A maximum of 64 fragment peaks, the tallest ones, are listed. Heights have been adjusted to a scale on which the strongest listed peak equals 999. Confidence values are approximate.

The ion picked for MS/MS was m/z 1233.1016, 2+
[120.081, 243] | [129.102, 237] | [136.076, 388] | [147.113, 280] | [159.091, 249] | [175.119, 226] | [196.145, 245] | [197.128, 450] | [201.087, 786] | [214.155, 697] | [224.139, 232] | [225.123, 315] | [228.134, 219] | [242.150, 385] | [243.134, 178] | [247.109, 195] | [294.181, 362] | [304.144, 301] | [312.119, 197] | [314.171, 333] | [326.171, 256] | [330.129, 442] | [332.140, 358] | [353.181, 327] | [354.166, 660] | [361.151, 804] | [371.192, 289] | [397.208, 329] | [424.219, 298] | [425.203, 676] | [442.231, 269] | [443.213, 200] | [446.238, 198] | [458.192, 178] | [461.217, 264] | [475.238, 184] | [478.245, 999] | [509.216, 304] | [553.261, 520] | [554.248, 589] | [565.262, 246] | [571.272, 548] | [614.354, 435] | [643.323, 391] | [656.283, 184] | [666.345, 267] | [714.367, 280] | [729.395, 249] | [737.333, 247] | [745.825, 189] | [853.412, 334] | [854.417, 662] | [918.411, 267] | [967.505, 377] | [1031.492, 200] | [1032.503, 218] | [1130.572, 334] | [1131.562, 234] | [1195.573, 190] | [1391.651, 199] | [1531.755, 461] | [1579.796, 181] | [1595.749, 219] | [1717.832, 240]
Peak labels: 478.245 -> y3-18, 361.151 -> internal-WSS, 201.087 -> internal-EA, 214.155 -> a2, 425.203 -> b4-17, 854.417 -> y7-64, 354.166 -> b3-17, 554.248 -> b5-17, 571.272 -> b5, 553.261 -> b5-18, 1531.755 -> y13-64, 330.129 -> internal-EAE, 643.323 -> y4, 136.076 -> immonium Y, 242.150 -> b2, 967.505 -> y8-64, 294.181 -> y2, 853.412 -> b7-17, 1130.572 -> y9-64, 314.171 -> internal-IEA, 353.181 -> b3-18, 225.123 -> b2-17, 424.219 -> b4-18, 371.192 -> b3, 714.367 -> y5, 147.113 -> y1, 442.231 -> b4, 918.411 -> y7, 666.345 -> b6-18, 159.091 -> immonium W, 120.081 -> immonium F, 1717.832 -> y14-64, 129.102 -> y1-18, 224.139 -> b2-18, 1595.749 -> y13, 228.134 -> internal-NL, 1032.503 -> y8 M+1, 1031.492 -> y8, 443.213 -> internal-IEAE, 312.119 -> internal-EAE-18, 243.134 -> internal-IE
Rank 1: QIEAELWSSNLYLGM[Oxidation]AFW[Oxidation]FK (0.35); alternatively QIEAEIWSSNLYLGM[Oxidation]AFW[Oxidation]FK (0.35); alternatively anything else (0.30)
Precursor neutral mass: 2464.189 Da

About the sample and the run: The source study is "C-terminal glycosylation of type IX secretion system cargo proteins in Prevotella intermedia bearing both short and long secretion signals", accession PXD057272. Sample origin: Prevotella intermedia ATCC 25611 = DSM 20706. Experimental condition: strain: ATCC 25611; medium: brain-heart infusion and tryptic soy broth with hemin, vitamin K and cysteine; time: 24 h growth. The proteins had been digested by trypsin. MS/MS acquired on Orbitrap Fusion Lumos.